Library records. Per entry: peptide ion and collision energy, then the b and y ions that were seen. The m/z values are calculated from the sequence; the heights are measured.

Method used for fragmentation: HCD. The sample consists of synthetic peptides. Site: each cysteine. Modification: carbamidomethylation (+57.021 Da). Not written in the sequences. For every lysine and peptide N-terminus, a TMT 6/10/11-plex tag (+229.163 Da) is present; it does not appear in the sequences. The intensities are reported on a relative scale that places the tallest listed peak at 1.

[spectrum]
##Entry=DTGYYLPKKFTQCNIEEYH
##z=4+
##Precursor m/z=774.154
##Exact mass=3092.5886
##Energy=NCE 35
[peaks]
156.077: 1.000 y1
319.140: 0.170 y2
345.197: 0.120 b1
446.245: 0.020 b2
448.183: 0.020 y3
503.266: 0.040 b3
577.225: 0.020 y4
585.353: 0.040 b9+++
634.376: 0.040 b10+++
666.330: 0.120 b4
668.059: 0.030 b11+++
698.897: 0.030 b8++
710.745: 0.060 b12+++
764.089: 0.080 b13+++
802.103: 0.360 b14+++
829.393: 0.120 b5
839.797: 0.130 b15+++
882.812: 0.240 b16+++
883.458: 0.190 y17+++
925.826: 0.300 b17+++
942.477: 0.070 b6
980.180: 0.070 b18+++
1202.651: 0.020 b14++

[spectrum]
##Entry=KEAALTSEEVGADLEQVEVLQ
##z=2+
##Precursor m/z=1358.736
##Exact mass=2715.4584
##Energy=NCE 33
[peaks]
147.076: 0.170 y1
260.160: 0.190 y2
488.271: 0.050 y4
587.428: 0.090 b1
716.471: 0.060 b2
758.935: 0.360 b10++
787.445: 0.200 b11++
822.964: 0.310 b12++
858.545: 0.130 b4
880.478: 1.000 b13++
937.020: 0.480 b14++
971.629: 0.120 b5
1001.541: 0.940 b15++
1065.570: 0.920 b16++
1072.677: 0.110 b6
1115.104: 0.490 b17++
1179.626: 0.990 b18++
1229.160: 0.330 b19++
1285.702: 0.120 b20++
1288.751: 0.150 b8
1417.794: 0.220 b9
1516.862: 0.210 b10
1573.884: 0.050 b11
1759.948: 0.050 b13

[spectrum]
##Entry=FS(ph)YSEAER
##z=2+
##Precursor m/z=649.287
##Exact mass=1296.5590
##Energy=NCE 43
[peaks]
175.119: 1.000 y1
304.162: 0.050 y2
375.199: 0.260 y3
377.239: 0.180 b1
504.241: 0.040 y4
591.273: 0.070 y5
754.337: 0.050 y6

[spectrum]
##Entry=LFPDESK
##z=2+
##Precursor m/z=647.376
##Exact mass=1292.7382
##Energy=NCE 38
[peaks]
343.254: 1.000 b1
376.276: 0.150 y1
402.719: 0.090 y5++
463.308: 0.240 y2
476.253: 0.060 y6++
490.323: 0.710 b2
592.350: 0.430 y3
702.402: 0.240 b4
707.377: 0.090 y4
804.430: 0.960 y5
831.445: 0.070 b5
918.477: 0.030 b6
951.498: 0.430 y6

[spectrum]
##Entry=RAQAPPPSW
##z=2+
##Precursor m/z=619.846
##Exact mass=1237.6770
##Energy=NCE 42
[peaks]
205.097: 0.040 y1
292.129: 0.060 y2
328.706: 0.150 b4++
377.232: 1.000 b5++
386.271: 0.050 b1
389.182: 0.100 y3
425.758: 0.400 b6++
457.308: 0.080 b2
486.235: 0.260 y4
517.801: 0.020 b8++
583.287: 0.070 y5
585.367: 0.170 b3
656.404: 0.230 b4
753.457: 0.040 b5
1034.594: 0.010 b8

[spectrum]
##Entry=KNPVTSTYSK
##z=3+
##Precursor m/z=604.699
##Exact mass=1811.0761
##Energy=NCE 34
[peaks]
294.218: 0.051 b1++
351.239: 0.487 b2++
376.276: 0.282 y1
399.766: 0.282 b3++
449.300: 1.000 b4++
463.308: 0.461 y2
499.824: 0.487 b5++
543.340: 0.103 b6++
593.863: 0.231 b7++
626.371: 0.333 y3
675.395: 0.256 b8++
701.471: 0.077 b2
727.419: 0.282 y4
814.451: 0.461 y5
915.498: 0.769 y6
1111.620: 0.077 y8

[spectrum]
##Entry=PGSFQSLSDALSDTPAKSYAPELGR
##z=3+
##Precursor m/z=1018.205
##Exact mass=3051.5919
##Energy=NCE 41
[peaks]
175.119: 0.360 y1
232.140: 0.120 y2
345.224: 0.430 y3
384.244: 0.250 b2
471.276: 0.490 b3
571.320: 0.690 y5
618.345: 0.500 b4
625.359: 0.120 y9++
642.357: 0.320 y6
660.877: 0.060 y10++
709.404: 0.580 y11++
746.403: 0.840 b5
759.927: 0.610 y12++
805.420: 0.490 y7
817.441: 0.060 y13++
833.435: 0.920 b6
860.957: 0.100 y14++
892.452: 0.600 y8
917.499: 0.060 y15++
946.520: 0.320 b7
953.018: 0.120 y16++
1033.552: 0.170 b8
1081.081: 0.080 b17++
1110.589: 0.050 y19++
1124.597: 0.040 b18++
1148.578: 1.000 b9
1219.616: 0.340 b10
1249.710: 0.130 y9
1320.747: 0.160 y10
1332.700: 0.180 b11
1417.800: 0.600 y11
1518.848: 0.380 y12
1534.759: 0.260 b13
1633.875: 0.090 y13
1720.907: 0.150 y14
1905.028: 0.060 y16

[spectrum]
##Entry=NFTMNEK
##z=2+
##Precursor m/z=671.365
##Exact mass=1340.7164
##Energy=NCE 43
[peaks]
344.213: 1.000 b1
376.276: 0.620 y1
491.282: 0.470 b2
505.318: 0.240 y2
592.329: 0.430 b3
619.361: 0.270 y3
723.370: 0.170 b4
750.402: 0.230 y4
837.413: 0.190 b5
851.449: 0.170 y5
966.455: 0.080 b6
998.518: 0.100 y6

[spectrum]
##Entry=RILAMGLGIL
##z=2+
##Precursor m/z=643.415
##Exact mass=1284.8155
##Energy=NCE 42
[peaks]
132.102: 0.200 y1
245.186: 0.150 y2
386.271: 0.290 b1
407.762: 0.170 b5++
436.273: 0.770 b6++
492.815: 0.410 b7++
521.326: 1.000 b8++
612.439: 0.120 b3
683.477: 0.170 b4
814.517: 0.150 b5
871.539: 0.650 b6
984.623: 0.170 b7
1041.644: 0.720 b8